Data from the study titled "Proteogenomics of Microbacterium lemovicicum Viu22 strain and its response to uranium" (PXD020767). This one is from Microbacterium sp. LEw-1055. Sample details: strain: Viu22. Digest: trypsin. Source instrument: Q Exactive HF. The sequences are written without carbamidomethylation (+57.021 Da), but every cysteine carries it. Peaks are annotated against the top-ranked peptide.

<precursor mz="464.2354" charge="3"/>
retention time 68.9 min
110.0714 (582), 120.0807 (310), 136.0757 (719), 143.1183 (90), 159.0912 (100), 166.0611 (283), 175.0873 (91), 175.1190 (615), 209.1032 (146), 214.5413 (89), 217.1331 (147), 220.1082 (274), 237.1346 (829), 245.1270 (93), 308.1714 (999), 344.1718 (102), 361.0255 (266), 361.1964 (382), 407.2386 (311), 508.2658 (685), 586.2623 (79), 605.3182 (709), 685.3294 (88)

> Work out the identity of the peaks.
y1+ +R 175.1190, y2+ +W 361.1964, y3+ +F 508.2658, y4+ +P 605.3182, b2+ +VH 237.1346, b3+ +A 308.1714, b4+ +V 407.2386, b6+ +YD 685.3294, y2-NH3+ 344.1718, internal HA 209.1032, internal PF-CO 217.1331, internal PF 245.1270, Imm-H 110.0714, Imm-F 120.0807, Imm-Y 136.0757, Imm-W 159.0912

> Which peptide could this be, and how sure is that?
{"VHAVYDTPFWR": "99%"}

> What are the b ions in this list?
b2, b3, b4 and b6.